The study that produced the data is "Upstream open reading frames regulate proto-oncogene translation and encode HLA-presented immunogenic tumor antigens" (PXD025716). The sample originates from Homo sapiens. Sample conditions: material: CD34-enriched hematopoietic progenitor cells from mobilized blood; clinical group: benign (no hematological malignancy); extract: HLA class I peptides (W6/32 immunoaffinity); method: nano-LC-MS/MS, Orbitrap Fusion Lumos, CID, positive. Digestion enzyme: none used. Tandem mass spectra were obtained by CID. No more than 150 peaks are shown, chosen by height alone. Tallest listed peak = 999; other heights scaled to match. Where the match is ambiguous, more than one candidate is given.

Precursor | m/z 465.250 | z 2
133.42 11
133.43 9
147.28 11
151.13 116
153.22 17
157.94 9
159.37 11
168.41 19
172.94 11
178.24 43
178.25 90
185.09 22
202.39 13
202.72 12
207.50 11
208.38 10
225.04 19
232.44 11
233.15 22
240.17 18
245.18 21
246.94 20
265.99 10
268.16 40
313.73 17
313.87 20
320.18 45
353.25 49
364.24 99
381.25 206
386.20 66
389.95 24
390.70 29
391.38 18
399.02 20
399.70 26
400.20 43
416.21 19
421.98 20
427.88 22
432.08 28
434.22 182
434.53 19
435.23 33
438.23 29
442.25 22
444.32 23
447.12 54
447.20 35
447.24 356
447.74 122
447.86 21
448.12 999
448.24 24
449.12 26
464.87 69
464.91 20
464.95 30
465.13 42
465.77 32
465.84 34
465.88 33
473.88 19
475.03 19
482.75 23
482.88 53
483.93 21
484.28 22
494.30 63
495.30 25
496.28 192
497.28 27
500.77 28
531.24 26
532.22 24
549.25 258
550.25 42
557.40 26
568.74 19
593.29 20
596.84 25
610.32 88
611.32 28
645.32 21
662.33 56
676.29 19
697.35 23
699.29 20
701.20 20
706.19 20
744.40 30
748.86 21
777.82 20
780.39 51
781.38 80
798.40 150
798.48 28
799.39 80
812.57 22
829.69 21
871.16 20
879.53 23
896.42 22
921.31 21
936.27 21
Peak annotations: 233.15 = y_2; 320.18 = y_3; 434.22 = y_4; 549.25 = y_5; 662.33 = y_6; 268.16 = b_3; 381.25 = b_4; 496.28 = b_5; 610.32 = b_6; 697.35 = b_7; 798.40 = b_8; 416.21 = y_4-H2O; 531.24 = y_5-H2O; 532.22 = y_5-NH3; 645.32 = y_6-NH3; 593.29 = b_6-NH3; 780.39 = b_8-H2O; 781.38 = b_8-NH3; 240.17 = a_3; 353.25 = a_4; 435.23 = y_4 13C; 497.28 = b_5 13C; 550.25 = y_5 13C; 611.32 = b_6 13C
First choice: GPILDNSTL (prob. 0.99)
Theoretical neutral mass: 928.4866 Da
Explained intensity: 32%
Bonds covered: 6 of 8
Source protein: Serine/threonine-protein phosphatase 2A 65 kDa regulatory subunit A alpha isoform (PPP2R1A, P30153)
Location: 548-556
Protein's organism: Homo sapiens
Measured neutral mass: 928.485 Da
Order not fixed by the main ion series: G1-I3